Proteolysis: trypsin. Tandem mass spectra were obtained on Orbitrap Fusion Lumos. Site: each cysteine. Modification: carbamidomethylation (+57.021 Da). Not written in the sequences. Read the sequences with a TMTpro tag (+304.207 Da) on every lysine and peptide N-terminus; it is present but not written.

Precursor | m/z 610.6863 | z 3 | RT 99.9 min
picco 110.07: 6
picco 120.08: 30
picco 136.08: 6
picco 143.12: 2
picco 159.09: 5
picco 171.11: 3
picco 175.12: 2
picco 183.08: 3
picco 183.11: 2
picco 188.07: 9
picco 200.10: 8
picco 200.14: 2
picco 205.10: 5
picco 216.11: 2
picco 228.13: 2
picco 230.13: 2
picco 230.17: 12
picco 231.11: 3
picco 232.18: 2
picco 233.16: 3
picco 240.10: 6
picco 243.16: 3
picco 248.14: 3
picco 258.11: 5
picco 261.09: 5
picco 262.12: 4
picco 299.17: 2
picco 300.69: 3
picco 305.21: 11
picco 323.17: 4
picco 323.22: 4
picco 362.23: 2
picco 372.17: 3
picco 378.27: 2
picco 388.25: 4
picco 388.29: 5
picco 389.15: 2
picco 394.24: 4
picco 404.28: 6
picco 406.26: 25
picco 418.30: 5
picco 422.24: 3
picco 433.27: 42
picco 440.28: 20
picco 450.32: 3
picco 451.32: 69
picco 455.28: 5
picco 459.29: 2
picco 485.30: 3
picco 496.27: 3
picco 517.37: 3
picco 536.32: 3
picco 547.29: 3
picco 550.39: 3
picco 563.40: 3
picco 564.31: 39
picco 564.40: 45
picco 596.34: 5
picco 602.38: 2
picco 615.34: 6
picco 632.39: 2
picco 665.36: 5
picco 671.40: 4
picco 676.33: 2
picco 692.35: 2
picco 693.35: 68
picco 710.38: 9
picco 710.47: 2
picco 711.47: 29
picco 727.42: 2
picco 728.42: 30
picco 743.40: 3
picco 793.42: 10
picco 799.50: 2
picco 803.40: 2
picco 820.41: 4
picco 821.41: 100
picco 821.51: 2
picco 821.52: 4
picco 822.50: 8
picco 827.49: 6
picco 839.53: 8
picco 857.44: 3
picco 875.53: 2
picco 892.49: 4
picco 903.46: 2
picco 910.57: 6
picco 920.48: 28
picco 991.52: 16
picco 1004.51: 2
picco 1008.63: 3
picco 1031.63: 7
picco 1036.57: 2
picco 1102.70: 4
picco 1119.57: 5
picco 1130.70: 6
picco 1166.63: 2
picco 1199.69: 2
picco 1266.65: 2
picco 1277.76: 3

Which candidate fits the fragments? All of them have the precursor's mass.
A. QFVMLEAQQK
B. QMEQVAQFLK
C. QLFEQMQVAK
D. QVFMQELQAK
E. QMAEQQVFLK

QMEQVAQFLK, option B.

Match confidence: 99%
What each peak is:
120.08 immonium F
143.12 VA-28 internal
171.11 VA internal
200.10 AQ internal
200.14 QV-28 internal
228.13 QV internal
240.10 EQ-18 internal
258.11 EQ internal
261.09 ME internal
299.17 QVA internal
305.21 tag ion
389.15 MEQ internal
433.27 b_1
451.32 y_1
536.32 a_2
547.29 b_2-17
564.31 b_2
564.40 y_2
665.36 a_3
676.33 b_3-17
693.35 b_3
711.47 y_3
793.42 a_4
803.40 b_4-18
821.41 b_4
821.52 y_4-18
822.50 y_4-17
839.53 y_4
892.49 a_5
903.46 b_5-17
910.57 y_5
920.48 b_5
991.52 b_6
1119.57 b_7
1266.65 b_8